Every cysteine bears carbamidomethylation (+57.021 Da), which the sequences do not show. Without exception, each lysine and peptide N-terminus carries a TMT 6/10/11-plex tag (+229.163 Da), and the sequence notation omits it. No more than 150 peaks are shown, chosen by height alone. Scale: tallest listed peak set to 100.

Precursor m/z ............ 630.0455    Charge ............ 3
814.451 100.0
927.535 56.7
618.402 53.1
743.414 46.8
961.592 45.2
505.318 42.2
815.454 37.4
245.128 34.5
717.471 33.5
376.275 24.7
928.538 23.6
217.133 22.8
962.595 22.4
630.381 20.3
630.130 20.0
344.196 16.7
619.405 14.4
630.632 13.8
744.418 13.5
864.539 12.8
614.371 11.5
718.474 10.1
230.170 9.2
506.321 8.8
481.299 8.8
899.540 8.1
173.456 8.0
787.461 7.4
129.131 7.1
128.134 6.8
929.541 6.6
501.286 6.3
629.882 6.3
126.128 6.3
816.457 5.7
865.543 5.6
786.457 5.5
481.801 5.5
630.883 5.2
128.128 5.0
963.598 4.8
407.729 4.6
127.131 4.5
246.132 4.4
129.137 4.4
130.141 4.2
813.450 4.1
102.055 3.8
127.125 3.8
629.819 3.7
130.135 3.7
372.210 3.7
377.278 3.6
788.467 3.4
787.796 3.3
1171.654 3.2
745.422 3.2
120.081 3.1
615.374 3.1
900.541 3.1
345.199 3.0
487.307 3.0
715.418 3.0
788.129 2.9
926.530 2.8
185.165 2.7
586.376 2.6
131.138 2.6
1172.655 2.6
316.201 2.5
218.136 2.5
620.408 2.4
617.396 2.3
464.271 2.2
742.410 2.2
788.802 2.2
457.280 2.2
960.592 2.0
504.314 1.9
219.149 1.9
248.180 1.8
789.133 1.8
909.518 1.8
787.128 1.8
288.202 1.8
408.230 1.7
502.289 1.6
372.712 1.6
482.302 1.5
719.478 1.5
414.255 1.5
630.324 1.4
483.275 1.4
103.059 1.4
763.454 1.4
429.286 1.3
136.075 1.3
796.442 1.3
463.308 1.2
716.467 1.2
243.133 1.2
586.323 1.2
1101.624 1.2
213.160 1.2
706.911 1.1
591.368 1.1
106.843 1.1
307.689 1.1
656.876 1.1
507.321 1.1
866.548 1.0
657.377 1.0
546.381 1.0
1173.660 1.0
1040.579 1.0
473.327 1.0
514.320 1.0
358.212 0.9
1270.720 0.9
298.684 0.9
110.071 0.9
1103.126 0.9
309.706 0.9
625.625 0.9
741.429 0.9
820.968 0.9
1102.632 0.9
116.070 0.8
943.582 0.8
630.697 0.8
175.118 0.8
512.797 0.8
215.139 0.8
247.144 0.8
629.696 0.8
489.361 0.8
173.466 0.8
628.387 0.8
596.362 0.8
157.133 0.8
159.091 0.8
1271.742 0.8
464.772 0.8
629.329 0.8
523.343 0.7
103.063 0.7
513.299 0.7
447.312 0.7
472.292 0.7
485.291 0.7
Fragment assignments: b6 = 814.451, b7 = 927.535, y3 = 618.402, b5 = 743.414, y6 = 961.592, y2 = 505.318, b6 13C = 815.454, PF internal = 245.128, y4 = 717.471, y1 = 376.275, b7 13C = 928.538, PF-28 internal = 217.133, y6 13C = 962.595, PFV internal = 344.196, y3 13C = 619.405, b5 13C = 744.418, y5 = 864.539, b4 = 614.371, y4 13C = 718.474, cleaved tag = 230.170, y2 13C = 506.321, y6(2+) = 481.299, a7 = 899.540, reporter ion = 129.131, reporter ion = 128.134, b7 13C2 = 929.541, b3 = 501.286, reporter ion = 126.128, b6 13C2 = 816.457, y5 13C = 865.543, a6 = 786.457, y6(2+) 13C = 481.801, reporter ion = 128.128, y6 13C2 = 963.598, reporter ion = 127.131, PF internal 13C = 246.132, reporter ion = 129.137, reporter ion = 130.141, E immonium = 102.055, reporter ion = 127.125, reporter ion = 130.135, y1 13C = 377.278, b9 = 1171.654, b5 13C2 = 745.422, F immonium = 120.081, b4 13C = 615.374, a7 13C = 900.541, PFV internal 13C = 345.199, y2-18 = 487.307, a5 = 715.418, VI-28 internal = 185.165, a4 = 586.376, reporter ion = 131.138, b9 13C = 1172.655, PF-28 internal 13C = 218.136, y3 13C2 = 620.408, IPFV internal = 457.280, FV-28 internal = 219.149, b7-18 = 909.518, b3 13C = 502.289, y6(2+) 13C2 = 482.302, y4 13C2 = 719.478, b2 = 414.255, b3-18 = 483.275, b6-18 = 796.442, IE internal = 243.133, PFVIE internal = 586.323, VI internal = 213.160, y2 13C2 = 507.321, y5 13C2 = 866.548, b9 13C2 = 1173.660, IPF internal = 358.212, b10 = 1270.720, y3(2+) = 309.706, y6-18 = 943.582, IE-28 internal = 215.139, FV internal = 247.144, b4-18 = 596.362, y6-18(2+) = 472.292
Leading candidate: PSSIEAIPFVIEK, 99%
Mods: only the fixed ones | Elemental formula: C83[13C]8H148N16[15N]2O24 | Mass error: +1.3 ppm | Share of listed intensity explained: 82% | Bonds covered: 11 of 12 | From protein: 2-hydroxyacyl-CoA lyase 1 (HACL1, Q9UJ83) | Protein positions: 141-153 | Taxon: Homo sapiens

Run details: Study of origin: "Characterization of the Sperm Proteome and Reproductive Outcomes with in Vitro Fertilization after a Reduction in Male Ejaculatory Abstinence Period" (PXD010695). The sample material stems from Homo sapiens. Sample details: material: sperm from semen; clinical group: normal. Protease for the digest: trypsin. The peptide ions were fragmented by HCD; the mass spectrometer was Orbitrap Fusion.